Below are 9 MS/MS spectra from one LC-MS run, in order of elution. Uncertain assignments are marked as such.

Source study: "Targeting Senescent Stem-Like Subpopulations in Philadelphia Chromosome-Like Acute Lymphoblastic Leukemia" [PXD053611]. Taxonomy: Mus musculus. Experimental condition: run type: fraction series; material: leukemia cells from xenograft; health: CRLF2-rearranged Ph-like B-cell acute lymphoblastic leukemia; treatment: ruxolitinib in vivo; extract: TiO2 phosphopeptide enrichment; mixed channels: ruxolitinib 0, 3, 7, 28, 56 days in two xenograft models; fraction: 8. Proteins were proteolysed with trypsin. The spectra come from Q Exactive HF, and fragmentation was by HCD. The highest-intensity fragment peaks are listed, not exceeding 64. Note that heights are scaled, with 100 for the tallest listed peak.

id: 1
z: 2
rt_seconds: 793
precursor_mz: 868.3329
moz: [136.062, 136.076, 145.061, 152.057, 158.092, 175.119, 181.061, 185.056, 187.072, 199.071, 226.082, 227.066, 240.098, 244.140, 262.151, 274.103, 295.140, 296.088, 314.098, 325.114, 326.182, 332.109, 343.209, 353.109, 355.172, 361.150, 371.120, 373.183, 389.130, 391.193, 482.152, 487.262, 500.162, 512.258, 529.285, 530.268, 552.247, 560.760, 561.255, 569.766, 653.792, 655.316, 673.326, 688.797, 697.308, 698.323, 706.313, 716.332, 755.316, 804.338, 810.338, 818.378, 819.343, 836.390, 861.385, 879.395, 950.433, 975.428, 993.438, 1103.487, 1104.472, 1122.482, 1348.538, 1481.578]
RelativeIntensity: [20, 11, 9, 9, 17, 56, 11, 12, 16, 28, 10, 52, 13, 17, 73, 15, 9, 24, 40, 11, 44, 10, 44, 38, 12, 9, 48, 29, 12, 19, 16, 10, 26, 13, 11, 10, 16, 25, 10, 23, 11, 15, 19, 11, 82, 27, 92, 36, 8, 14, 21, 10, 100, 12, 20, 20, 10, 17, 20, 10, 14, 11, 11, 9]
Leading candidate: [Acetyl]-SDS[Phospho]GEQNYGERESR, weak, 55% / [Acetyl]-S[Phospho]DSGEQNYGERESR, weak, 40%
Positional isomers that this scan does not fully resolve.
Source protein: Transformer-2 protein homolog beta (Tra2b, P62996)
Species: Mus musculus
Neutral mass: 1734.651 Da
Fragment matches for the leading candidate: 175.119 [y_1] | 262.151 [y_2] | 391.193 [y_3] | 569.766 [y_9++] | 158.092 [y_1-NH3] | 244.140 [y_2-H2O] | 373.183 [y_3-H2O] | 529.285 [y_4-H2O] | 530.268 [y_4-NH3] | 716.332 [y_6-NH3] | 879.395 [y_7-NH3] | 993.438 [y_8-NH3] | 560.760 [y_9-H2O++] | 561.255 [y_9-NH3++] | 653.792 [y_11-H2O++] | 697.308 [y_12-H3PO4++] | 227.066 [b_2-H2O] | 314.098 [b_3-H3PO4] | 371.120 [b_4-H3PO4] | 500.162 [b_5-H3PO4] | 819.343 [parent-H3PO4++] | 187.072 [internal GE] | 136.076 [Y immonium]

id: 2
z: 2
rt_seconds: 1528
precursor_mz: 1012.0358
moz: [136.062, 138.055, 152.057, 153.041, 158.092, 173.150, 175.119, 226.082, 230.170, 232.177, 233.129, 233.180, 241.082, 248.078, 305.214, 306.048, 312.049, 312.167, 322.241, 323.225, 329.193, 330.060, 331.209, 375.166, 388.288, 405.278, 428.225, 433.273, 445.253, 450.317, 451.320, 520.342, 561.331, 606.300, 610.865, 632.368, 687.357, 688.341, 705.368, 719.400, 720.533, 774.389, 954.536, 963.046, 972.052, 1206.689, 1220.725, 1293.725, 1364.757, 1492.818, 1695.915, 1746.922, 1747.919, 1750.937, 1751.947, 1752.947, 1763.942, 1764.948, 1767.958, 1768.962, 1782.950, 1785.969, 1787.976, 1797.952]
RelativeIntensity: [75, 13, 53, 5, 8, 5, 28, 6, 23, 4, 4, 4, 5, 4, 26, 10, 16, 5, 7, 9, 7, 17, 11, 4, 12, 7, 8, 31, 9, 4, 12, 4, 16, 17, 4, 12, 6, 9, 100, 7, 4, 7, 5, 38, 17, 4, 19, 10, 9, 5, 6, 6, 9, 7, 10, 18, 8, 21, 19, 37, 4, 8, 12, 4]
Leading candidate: [TMTpro]-QQASK[TMTpro]S[Phospho]PYNGVR, very strong, 99%
Source protein: Cyclin-L1 (Ccnl1, Q52KE7)
Species: Mus musculus
Neutral mass: 2022.057 Da
Order taken from the database: K5-S6, P7-Y8, G10-V11
Fragment matches: 175.119 [y_1] | 331.209 [y_3] | 445.253 [y_4] | 705.368 [y_6] | 433.273 [b_1] | 561.331 [b_2] | 632.368 [b_3] | 719.400 [b_4] | 158.092 [y_1-NH3] | 428.225 [y_4-NH3] | 688.341 [y_6-NH3] | 774.389 [y_7-H3PO4] | 1206.689 [y_8-H3PO4] | 1293.725 [y_9-H3PO4] | 1364.757 [y_10-H3PO4] | 1492.818 [y_11-H3PO4] | 1220.725 [b_6-H3PO4] | 610.865 [b_6-H3PO4++] | 405.278 [a_1] | 963.046 [parent-H3PO4++] | 375.166 [internal PYN] | 305.214 [whole tag]

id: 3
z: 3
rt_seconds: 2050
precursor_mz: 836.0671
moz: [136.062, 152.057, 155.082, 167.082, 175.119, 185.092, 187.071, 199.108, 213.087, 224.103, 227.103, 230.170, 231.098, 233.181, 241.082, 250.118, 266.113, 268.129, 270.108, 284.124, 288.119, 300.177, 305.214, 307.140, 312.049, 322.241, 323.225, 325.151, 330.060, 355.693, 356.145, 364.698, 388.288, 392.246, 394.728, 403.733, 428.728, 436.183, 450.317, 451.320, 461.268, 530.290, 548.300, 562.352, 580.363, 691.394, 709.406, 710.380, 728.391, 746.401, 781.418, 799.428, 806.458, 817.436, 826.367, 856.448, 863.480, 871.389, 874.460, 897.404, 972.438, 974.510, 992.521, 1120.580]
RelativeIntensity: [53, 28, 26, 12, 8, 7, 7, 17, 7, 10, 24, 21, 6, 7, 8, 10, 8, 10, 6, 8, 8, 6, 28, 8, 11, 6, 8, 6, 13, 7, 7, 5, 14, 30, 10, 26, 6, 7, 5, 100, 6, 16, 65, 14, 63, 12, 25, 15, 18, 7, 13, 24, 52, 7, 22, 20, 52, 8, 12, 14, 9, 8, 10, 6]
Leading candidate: [TMTpro]-SSS[Phospho]PTAGPSTEGAEGPEEK[TMTpro], moderate, 75% / [TMTpro]-SS[Phospho]SPTAGPSTEGAEGPEEK[TMTpro], very weak, 25%
Positional isomers that this scan does not fully resolve.
Source protein: Lysine-specific demethylase 2B (Kdm2b, Q6P1G2)
Species: Mus musculus
Neutral mass: 2505.179 Da
Fragment matches for the leading candidate: 451.320 [y_1] | 580.363 [y_2] | 709.406 [y_3] | 806.458 [y_4] | 403.733 [y_4++] | 863.480 [y_5] | 992.521 [y_6] | 1120.580 [y_8] | 392.246 [b_1] | 972.438 [b_7] | 562.352 [y_2-H2O] | 691.394 [y_3-H2O] | 394.728 [y_4-H2O++] | 974.510 [y_6-H2O] | 461.268 [b_2-H2O] | 548.300 [b_3-H3PO4] | 746.401 [b_5-H3PO4] | 826.367 [b_5-H2O] | 817.436 [b_6-H3PO4] | 897.404 [b_6-H2O] | 874.460 [b_7-H3PO4] | 155.082 [internal GP] | 167.082 [internal PS-H2O] | 185.092 [internal PS] | 187.071 [internal EG] | 199.108 [internal PT] | 213.087 [internal TE-H2O] | 227.103 [internal PE] | 231.098 [internal TE] | 266.113 [internal EGP-H2O] | 270.108 [internal TEG-H2O] | 284.124 [internal EGP] | 288.119 [internal TEG] | 356.145 [internal PEE] | 305.214 [whole tag]

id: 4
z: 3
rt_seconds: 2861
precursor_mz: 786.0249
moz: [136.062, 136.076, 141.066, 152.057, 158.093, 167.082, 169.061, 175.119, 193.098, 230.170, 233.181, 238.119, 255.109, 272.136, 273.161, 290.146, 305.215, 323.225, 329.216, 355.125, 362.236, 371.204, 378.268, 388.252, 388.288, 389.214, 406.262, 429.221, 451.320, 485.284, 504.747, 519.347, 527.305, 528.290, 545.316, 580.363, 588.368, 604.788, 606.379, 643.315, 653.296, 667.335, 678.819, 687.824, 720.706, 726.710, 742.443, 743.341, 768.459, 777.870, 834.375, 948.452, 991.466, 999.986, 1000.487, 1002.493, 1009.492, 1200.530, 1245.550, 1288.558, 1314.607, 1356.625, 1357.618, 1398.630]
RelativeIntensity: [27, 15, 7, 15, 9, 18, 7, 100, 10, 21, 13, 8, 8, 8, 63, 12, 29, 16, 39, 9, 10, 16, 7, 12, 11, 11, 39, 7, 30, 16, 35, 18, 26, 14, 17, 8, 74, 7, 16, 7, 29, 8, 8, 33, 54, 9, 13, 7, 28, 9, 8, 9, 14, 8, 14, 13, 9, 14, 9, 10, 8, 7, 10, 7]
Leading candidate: [TMTpro]-TLSPT[Phospho]PS[Phospho]AEGYQDVRDR, strong, 85% / [TMTpro]-TLS[Phospho]PTPS[Phospho]AEGYQDVRDR, very weak, 10%
Positional isomers that this scan does not fully resolve.
Source protein: Actin-binding LIM protein 1 (Ablim1, Q8K4G5)
Species: Mus musculus
Neutral mass: 2355.053 Da
Order taken from the database: P4-S7, A8-E9, G10-D13, V14-R15
Fragment matches for the leading candidate: 175.119 [y_1] | 290.146 [y_2] | 545.316 [y_4] | 273.161 [y_4++] | 504.747 [y_8++] | 604.788 [y_10++] | 406.262 [b_1] | 519.347 [b_2] | 606.379 [b_3] | 158.093 [y_1-NH3] | 272.136 [y_2-H2O] | 429.221 [y_3-NH3] | 527.305 [y_4-H2O] | 528.290 [y_4-NH3] | 643.315 [y_5-NH3] | 991.466 [y_8-NH3] | 687.824 [y_12-H3PO4++] | 588.368 [b_3-H2O] | 378.268 [a_1] | 371.204 [internal DVR] | 136.076 [Y immonium] | 305.215 [whole tag]

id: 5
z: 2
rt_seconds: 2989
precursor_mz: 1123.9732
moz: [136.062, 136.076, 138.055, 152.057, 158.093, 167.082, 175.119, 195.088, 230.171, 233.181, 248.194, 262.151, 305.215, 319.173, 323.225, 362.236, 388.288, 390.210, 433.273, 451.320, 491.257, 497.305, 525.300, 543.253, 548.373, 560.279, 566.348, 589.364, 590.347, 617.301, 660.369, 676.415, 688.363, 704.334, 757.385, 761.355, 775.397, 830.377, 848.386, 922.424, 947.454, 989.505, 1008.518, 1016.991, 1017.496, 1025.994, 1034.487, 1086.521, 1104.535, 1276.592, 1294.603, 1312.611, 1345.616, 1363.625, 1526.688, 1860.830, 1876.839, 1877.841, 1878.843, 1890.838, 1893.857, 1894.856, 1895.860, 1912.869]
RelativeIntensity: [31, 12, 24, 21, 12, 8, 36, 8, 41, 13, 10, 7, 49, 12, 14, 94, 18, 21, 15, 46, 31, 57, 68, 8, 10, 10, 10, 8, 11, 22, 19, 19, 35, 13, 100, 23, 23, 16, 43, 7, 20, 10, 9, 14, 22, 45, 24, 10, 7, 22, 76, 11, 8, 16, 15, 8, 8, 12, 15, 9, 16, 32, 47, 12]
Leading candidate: [TMTpro]-GYYS[Phospho]PYSVSGSGS[Phospho]TAGSR, strong, 95%
Source protein: Plectin (Plec, Q9QXS1)
Species: Mus musculus
Neutral mass: 2245.932 Da
Order taken from the database: S4-S13
Fragment matches: 175.119 [y_1] | 262.151 [y_2] | 319.173 [y_3] | 390.210 [y_4] | 491.257 [y_5] | 362.236 [b_1] | 525.300 [b_2] | 688.363 [b_3] | 158.093 [y_1-NH3] | 560.279 [y_6-H3PO4] | 617.301 [y_7-H3PO4] | 704.334 [y_8-H3PO4] | 761.355 [y_9-H3PO4] | 848.386 [y_10-H3PO4] | 947.454 [y_11-H3PO4] | 1034.487 [y_12-H3PO4] | 1294.603 [y_14-H3PO4] | 757.385 [b_4-H3PO4] | 1017.496 [b_6-H3PO4] | 1104.535 [b_7-H3PO4] | 497.305 [a_2] | 660.369 [a_3] | 136.076 [Y immonium] | 305.215 [whole tag]

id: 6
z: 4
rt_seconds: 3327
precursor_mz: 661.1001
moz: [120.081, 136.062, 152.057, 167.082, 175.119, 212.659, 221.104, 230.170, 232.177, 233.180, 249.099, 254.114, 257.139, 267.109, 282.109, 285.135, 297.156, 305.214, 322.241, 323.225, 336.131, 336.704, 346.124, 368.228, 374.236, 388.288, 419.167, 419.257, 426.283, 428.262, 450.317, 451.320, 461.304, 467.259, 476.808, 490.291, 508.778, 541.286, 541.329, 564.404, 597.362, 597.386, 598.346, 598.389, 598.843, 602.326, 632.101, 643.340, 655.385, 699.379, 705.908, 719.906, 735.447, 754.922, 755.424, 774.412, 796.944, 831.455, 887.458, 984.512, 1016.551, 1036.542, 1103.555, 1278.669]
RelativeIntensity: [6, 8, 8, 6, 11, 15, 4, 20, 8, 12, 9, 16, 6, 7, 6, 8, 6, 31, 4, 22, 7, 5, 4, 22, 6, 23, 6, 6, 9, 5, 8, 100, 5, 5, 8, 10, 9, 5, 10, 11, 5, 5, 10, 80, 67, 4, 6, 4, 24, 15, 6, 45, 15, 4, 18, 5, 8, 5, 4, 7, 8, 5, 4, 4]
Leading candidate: [TMTpro]-NK[TMTpro]TEDLEATS[Phospho]EHFK[TMTpro], moderate, 80% / [TMTpro]-NK[TMTpro]TEDLEAT[Phospho]SEHFK[TMTpro], very weak, 15%
Positional isomers that this scan does not fully resolve.
Source protein: Vesicle-associated membrane protein 8 (Vamp8, O70404)
Species: Mus musculus
Neutral mass: 2640.371 Da
Fragment matches for the leading candidate: 451.320 [y_1] | 598.389 [y_2] | 735.447 [y_3] | 368.228 [y_3++] | 419.257 [b_1] | 426.283 [b_2++] | 476.808 [b_3++] | 541.329 [b_4++] | 598.843 [b_5++] | 655.385 [b_6++] | 719.906 [b_7++] | 755.424 [b_8++] | 467.259 [y_5-H3PO4++] | 1103.555 [y_13-NH3++] | 796.944 [b_9-H2O++] | 249.099 [internal EH-H2O] | 257.139 [internal HF-CO] | 267.109 [internal EH] | 285.135 [internal HF] | 346.124 [internal TED] | 120.081 [F immonium] | 305.214 [whole tag]

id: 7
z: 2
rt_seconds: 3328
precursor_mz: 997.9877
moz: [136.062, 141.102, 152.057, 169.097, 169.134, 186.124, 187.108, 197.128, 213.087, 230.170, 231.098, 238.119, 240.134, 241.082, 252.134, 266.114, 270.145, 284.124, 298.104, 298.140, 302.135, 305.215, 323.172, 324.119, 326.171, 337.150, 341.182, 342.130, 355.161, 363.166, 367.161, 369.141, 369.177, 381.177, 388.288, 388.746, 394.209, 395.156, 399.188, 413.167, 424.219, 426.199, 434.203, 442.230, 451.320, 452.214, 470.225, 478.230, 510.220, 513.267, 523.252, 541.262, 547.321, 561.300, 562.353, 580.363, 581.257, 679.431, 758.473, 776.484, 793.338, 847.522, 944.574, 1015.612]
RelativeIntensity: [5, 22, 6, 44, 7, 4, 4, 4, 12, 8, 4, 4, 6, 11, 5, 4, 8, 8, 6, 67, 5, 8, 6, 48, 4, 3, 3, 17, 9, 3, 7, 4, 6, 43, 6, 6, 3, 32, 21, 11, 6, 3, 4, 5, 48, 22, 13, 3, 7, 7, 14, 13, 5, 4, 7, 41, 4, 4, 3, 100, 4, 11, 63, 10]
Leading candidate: [Acetyl]-S[Phospho]ETAPAETAAPAPVEK[TMTpro], weak, 40% / [Acetyl]-SET[Phospho]APAETAAPAPVEK[TMTpro], very weak, 30% / [Acetyl]-SETAPAET[Phospho]AAPAPVEK[TMTpro], very weak, 25%
Positional isomers that this scan does not fully resolve.
Neutral mass: 1993.961 Da
Fragment matches for the leading candidate: 451.320 [y_1] | 580.363 [y_2] | 679.431 [y_3] | 776.484 [y_4] | 847.522 [y_5] | 944.574 [y_6] | 1015.612 [y_7] | 562.353 [y_2-H2O] | 758.473 [y_4-H2O] | 241.082 [b_2-H3PO4] | 342.130 [b_3-H3PO4] | 413.167 [b_4-H3PO4] | 510.220 [b_5-H3PO4] | 581.257 [b_6-H3PO4] | 240.134 [internal APA] | 252.134 [internal TAP-H2O] | 270.145 [internal TAP] | 284.124 [internal ETA-H2O] | 298.140 [internal PAE] | 302.135 [internal ETA] | 326.171 [internal PVE] | 341.182 [internal TAPA] | 369.177 [internal APAE] | 399.188 [internal ETAP] | 470.225 [internal PAETA] | 541.262 [internal PAETAA] | 305.215 [whole tag]

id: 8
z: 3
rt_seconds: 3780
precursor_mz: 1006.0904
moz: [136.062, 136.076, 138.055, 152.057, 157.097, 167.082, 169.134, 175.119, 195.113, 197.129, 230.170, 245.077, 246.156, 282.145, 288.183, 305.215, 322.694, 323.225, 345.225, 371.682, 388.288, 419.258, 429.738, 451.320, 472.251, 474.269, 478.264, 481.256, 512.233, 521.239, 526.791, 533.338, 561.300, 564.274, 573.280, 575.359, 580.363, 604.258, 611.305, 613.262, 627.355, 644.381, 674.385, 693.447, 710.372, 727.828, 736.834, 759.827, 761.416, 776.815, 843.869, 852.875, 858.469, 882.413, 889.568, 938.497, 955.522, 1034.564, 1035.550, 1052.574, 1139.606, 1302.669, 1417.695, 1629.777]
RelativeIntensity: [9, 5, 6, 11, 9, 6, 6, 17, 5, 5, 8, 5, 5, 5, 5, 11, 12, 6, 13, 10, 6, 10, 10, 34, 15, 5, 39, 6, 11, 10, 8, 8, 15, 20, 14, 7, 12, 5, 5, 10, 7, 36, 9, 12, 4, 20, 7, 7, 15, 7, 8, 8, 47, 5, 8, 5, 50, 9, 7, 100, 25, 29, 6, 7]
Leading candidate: [TMTpro]-NRS[Phospho]PSDS[Phospho]DM[Oxidation]EDYSPPPSLSEVAR, strong, 90% / [TMTpro]-NRS[Phospho]PS[Phospho]DSDM[Oxidation]EDYSPPPSLSEVAR, very weak, 5%
Positional isomers that this scan does not fully resolve.
Source protein: Nipped-B-like protein (Nipbl, Q6KCD5)
Species: Mus musculus
Neutral mass: 3015.249 Da
Order taken from the database: P4-D6, S7-E10
Fragment matches for the leading candidate: 175.119 [y_1] | 246.156 [y_2] | 345.225 [y_3] | 474.269 [y_4] | 561.300 [y_5] | 674.385 [y_6] | 761.416 [y_7] | 858.469 [y_8] | 429.738 [y_8++] | 955.522 [y_9] | 478.264 [y_9++] | 1052.574 [y_10] | 526.791 [y_10++] | 1139.606 [y_11] | 1302.669 [y_12] | 1417.695 [y_13] | 419.258 [b_1] | 575.359 [b_2] | 288.183 [b_2++] | 371.682 [b_3++] | 521.239 [b_6++] | 938.497 [y_9-NH3] | 1034.564 [y_10-H2O] | 1035.550 [y_10-NH3] | 1629.777 [y_15-CH4SO] | 644.381 [b_3-H3PO4] | 322.694 [b_3-H3PO4++] | 472.251 [b_6-H3PO4++] | 512.233 [b_6-H2O++] | 613.262 [b_8-H3PO4++] | 195.113 [internal PP] | 245.077 [internal ED] | 282.145 [internal SPP] | 611.305 [internal PPSLSE] | 136.076 [Y immonium] | 305.215 [whole tag]

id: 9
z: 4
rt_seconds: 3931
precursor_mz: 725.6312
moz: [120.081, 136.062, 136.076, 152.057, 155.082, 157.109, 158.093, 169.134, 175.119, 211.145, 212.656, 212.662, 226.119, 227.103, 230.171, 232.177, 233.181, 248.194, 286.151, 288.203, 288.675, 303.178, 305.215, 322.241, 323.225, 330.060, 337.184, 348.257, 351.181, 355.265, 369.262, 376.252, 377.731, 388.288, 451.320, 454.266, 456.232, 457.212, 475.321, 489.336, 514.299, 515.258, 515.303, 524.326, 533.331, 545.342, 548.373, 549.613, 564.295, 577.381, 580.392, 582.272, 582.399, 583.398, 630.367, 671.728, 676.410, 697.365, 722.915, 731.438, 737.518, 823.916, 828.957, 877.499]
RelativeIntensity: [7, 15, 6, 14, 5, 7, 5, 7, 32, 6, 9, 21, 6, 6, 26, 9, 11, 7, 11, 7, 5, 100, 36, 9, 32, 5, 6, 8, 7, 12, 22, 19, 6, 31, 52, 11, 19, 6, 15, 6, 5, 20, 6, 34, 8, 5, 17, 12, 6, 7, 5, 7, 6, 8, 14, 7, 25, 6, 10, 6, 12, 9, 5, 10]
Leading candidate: [TMTpro]-K[TMTpro]PSSS[Phospho]PDLWK[TMTpro]VS[Phospho]PDQR, very weak, 25% / [TMTpro]-K[TMTpro]PSS[Phospho]S[Phospho]PDLWK[TMTpro]VSPDQR, very weak, 20% / [TMTpro]-K[TMTpro]PS[Phospho]SS[Phospho]PDLWK[TMTpro]VSPDQR, very weak, 15% / [TMTpro]-K[TMTpro]PS[Phospho]SSPDLWK[TMTpro]VS[Phospho]PDQR, very weak, 10%
Positional isomers that this scan does not fully resolve.
Neutral mass: 2898.496 Da
Fragment matches for the leading candidate: 175.119 [y_1] | 303.178 [y_2] | 515.258 [y_4] | 737.518 [b_1] | 369.262 [b_1++] | 157.109 [y_1-H2O] | 158.093 [y_1-NH3] | 286.151 [y_2-NH3] | 305.215 [whole tag]